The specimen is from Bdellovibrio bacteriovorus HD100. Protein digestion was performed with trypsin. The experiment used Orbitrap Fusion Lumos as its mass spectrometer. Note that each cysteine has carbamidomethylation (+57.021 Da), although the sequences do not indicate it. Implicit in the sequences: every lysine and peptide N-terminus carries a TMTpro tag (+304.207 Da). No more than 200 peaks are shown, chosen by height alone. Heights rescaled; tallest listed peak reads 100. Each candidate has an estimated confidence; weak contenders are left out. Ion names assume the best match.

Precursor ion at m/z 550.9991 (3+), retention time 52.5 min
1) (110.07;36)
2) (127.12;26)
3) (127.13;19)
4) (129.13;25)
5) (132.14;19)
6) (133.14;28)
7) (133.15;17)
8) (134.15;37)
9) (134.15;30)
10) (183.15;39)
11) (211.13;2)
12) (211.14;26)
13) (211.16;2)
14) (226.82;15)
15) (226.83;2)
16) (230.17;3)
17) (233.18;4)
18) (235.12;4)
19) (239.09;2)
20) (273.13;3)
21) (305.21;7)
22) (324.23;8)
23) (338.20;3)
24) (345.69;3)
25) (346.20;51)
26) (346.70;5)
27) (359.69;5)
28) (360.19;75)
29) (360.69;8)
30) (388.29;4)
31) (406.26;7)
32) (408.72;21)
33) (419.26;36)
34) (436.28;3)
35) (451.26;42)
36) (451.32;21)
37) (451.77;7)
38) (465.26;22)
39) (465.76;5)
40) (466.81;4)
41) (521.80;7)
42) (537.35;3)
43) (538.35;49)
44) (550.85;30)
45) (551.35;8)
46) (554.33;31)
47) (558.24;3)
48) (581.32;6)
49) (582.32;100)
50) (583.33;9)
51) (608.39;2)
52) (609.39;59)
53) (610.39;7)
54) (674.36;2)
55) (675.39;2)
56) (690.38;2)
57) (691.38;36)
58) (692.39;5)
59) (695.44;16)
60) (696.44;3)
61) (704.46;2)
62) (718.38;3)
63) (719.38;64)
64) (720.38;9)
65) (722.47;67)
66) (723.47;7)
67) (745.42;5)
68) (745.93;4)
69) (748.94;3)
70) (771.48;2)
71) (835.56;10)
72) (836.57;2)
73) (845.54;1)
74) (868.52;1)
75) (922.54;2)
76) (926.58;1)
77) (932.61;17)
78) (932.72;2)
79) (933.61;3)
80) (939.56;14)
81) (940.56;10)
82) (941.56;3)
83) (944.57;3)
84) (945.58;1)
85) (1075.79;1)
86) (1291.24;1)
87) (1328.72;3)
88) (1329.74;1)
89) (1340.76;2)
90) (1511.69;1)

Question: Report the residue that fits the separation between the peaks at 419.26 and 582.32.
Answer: The distance between the peaks is 163.06, which fits the residue mass of tyrosine (Y), 163.06.

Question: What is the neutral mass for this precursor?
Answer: Subtract 1.00728 from the m/z and multiply the result by 3: 1649.975 Da.

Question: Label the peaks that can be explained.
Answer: 451.32: y1+ +K, 538.35: y2+ +S, 609.39: y3+ +A, 722.47: y4+ +L, 835.56: y5+ +I, 932.61: y6+ +P, 466.81: y6++, 419.26: b1+ +N, 582.32: b2+ +Y, 719.38: b3+ +H, 360.19: b3++, 408.72: b4++ +P, 465.26: b5++ +I, 521.80: b6++ +L, 704.46: y4-H2O+, 554.33: a2+, 691.38: a3+, 183.15: int. PI-CO, 211.14: int. PI, 235.12: int. HP, 324.23: int. PIL, 110.07: imm H, 305.21: cleaved tag, 127.12: reporter ion, 127.13: reporter ion, 129.13: reporter ion, 132.14: reporter ion, 133.14: reporter ion, 133.15: reporter ion, 134.15: reporter ion, 134.15: reporter ion, 360.69: b3++ isotope, 465.76: b5++ isotope, 583.33: b2+ isotope, 610.39: y3+ isotope, 692.39: a3+ isotope, 720.38: b3+ isotope, 723.47: y4+ isotope, 836.57: y5+ isotope, 933.61: y6+ isotope

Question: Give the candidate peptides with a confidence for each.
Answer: NYHPILASK (near certain)

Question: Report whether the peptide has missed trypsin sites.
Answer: Missed cleavages: none.